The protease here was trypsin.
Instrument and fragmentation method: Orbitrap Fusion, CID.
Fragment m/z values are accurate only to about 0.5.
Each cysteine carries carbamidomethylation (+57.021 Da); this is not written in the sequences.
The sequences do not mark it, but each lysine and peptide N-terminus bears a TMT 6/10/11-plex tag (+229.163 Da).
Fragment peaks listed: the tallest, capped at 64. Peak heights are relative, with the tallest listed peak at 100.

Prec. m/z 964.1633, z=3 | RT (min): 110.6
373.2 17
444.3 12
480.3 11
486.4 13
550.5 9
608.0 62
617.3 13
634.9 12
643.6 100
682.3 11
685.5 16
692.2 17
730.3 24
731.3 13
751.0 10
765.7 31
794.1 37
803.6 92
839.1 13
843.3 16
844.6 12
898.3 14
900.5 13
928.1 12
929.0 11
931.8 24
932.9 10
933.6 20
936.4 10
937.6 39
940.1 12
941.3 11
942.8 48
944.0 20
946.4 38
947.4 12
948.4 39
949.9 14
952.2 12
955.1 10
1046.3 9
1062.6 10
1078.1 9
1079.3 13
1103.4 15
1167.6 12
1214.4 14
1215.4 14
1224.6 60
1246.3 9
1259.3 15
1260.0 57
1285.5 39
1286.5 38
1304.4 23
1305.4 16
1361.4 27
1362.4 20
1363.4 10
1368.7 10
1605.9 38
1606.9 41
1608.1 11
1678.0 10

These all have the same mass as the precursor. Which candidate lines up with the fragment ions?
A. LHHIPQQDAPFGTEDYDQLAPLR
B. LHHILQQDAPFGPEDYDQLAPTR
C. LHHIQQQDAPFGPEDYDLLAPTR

LHHILQQDAPFGPEDYDQLAPTR (B). Matched fragment ions of the b and y series: 6 for A, 27 for B and 9 for C.

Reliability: 0.99
Assignments: 373.2 is y3 | 444.3 is y4 | 685.5 is y6 | 1304.4 is y11 | 1361.4 is y12 | 1605.9 is y14 | 803.6 is y14 2+ | 839.1 is y15 2+ | 480.3 is b2 | 617.3 is b3 | 730.3 is b4 | 843.3 is b5 | 486.4 is b6 2+ | 550.5 is b7 2+ | 1214.4 is b8 | 608.0 is b8 2+ | 1285.5 is b9 | 765.7 is b11 2+ | 794.1 is b12 2+ | 1046.3 is b16 2+ | 1103.4 is b17 2+ | 1167.6 is b18 2+ | 1224.6 is b19 2+ | 1260.0 is b20 2+ | 731.3 is b4 M+1 | 1286.5 is b9 M+1 | 1305.4 is y11 M+1 | 1362.4 is y12 M+1 | 1606.9 is y14 M+1